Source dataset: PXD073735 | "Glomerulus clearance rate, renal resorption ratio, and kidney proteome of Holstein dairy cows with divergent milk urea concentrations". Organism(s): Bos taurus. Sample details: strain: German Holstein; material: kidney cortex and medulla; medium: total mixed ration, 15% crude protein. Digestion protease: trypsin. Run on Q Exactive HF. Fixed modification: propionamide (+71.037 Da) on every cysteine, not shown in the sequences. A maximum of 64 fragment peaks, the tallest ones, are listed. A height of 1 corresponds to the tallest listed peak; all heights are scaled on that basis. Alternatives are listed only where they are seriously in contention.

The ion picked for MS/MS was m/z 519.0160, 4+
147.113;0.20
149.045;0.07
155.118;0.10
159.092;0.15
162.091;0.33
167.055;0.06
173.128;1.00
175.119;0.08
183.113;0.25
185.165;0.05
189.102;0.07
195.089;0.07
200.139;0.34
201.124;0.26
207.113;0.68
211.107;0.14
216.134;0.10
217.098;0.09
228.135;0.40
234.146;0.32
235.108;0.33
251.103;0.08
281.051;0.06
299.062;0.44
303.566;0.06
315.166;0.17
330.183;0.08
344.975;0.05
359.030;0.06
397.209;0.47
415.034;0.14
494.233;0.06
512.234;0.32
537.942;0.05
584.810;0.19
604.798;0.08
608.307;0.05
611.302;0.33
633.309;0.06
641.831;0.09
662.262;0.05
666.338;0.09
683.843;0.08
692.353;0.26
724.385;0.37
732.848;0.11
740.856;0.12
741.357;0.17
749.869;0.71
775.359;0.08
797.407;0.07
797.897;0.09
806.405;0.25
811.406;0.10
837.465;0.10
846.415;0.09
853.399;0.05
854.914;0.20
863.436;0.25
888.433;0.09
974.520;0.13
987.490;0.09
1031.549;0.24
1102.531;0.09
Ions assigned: 147.113 (y1 +K) | 234.146 (y2 +S) | 397.209 (y3 +Y) | 512.234 (y4 +D) | 611.302 (y5 +V) | 724.385 (y6 +L) | 837.465 (y7 +I) | 974.520 (y8 +H) | 1031.549 (y9 +G) | 584.810 (y10(2+) +H) | 641.831 (y11(2+) +N) | 692.353 (y12(2+) +T) | 749.869 (y13(2+) +N[Deamidated]) | 806.405 (y14(2+) +L) | 537.942 (y14(3+)) | 863.436 (y15(2+) +N) | 235.108 (b2 +FS) | 216.134 (y2-H2O) | 494.233 (y4-H2O) | 633.309 (y11-NH3(2+)) | 683.843 (y12-NH3(2+)) | 740.856 (y13-H2O(2+)) | 741.357 (y13-NH3(2+)) | 797.407 (y14-H2O(2+)) | 797.897 (y14-NH3(2+)) | 854.914 (y15-NH3(2+)) | 217.098 (b2-H2O) | 330.183 (b3-H2O) | 666.338 (b12-H2O(2+)) | 207.113 (a2) | 173.128 (int SL-CO) | 183.113 (int SL-H2O) | 195.089 (int HG) | 200.139 (int LN-CO) | 201.124 (int SL) | 228.135 (int LN) | 251.103 (int YS) | 315.166 (int SLN)
Sequences that fit: {"FSLNLN[Deamidated]TNHGHILVDYSK": "confident, 98%"}
Error: +1.1 ppm
Backbone bonds with an ion: 16 of 17
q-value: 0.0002
Protein: Glucose-6-phosphate isomerase (GPI, Q3ZBD7)
Neutral mass: 2072.035 Da
Order not fixed by the main ion series: F1-S2